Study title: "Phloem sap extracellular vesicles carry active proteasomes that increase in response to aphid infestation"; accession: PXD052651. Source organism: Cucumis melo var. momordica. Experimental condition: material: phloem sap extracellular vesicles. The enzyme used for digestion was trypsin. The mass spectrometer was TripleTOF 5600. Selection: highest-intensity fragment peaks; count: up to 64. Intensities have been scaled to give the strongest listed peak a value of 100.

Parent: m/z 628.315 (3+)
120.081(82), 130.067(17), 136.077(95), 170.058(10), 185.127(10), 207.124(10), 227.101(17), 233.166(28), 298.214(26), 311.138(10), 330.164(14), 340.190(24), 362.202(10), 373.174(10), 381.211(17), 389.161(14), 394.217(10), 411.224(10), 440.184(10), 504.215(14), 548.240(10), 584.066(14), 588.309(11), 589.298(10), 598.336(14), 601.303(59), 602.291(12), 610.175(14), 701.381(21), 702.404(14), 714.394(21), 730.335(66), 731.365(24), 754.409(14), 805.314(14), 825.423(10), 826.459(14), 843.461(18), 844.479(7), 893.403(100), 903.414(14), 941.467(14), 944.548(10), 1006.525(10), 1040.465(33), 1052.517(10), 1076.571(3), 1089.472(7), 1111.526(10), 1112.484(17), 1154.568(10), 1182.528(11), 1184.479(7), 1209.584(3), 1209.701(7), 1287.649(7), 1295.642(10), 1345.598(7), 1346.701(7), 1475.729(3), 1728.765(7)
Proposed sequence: LFTPEIAAFYEGYYAK
Match confidence: 99%
Runners-up: none
Molecular formula: C93H127N17O25; Theoretical neutral mass: 1881.9189 Da; Bonds covered: 9 of 15; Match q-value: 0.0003; Source protein: monodehydroascorbate reductase (NADH) (E5676_scaffold202G001150, A0A5D3C675); Residues: 202-217; Observed mass: 1881.923 Da
Annotation: 381.21: y3+ +YAK, 601.30: y5+ +GY, 730.34: y6+ +E, 893.40: y7+ +Y, 1040.47: y8+ +F, 1111.53: y9+ +A, 1182.53: y10+ +A, 1295.64: y11+ +I, 362.20: b3+ +LFT, 588.31: b5+ +PE, 701.38: b6+ +I, 843.46: b8+ +AA, 754.41: b7-H2O+, 233.17: a2+, 185.13: internal-IA, 227.10: internal-PE, 311.14: internal-FY, 411.22: internal-PEIA, 120.08: immonium F, 136.08: immonium Y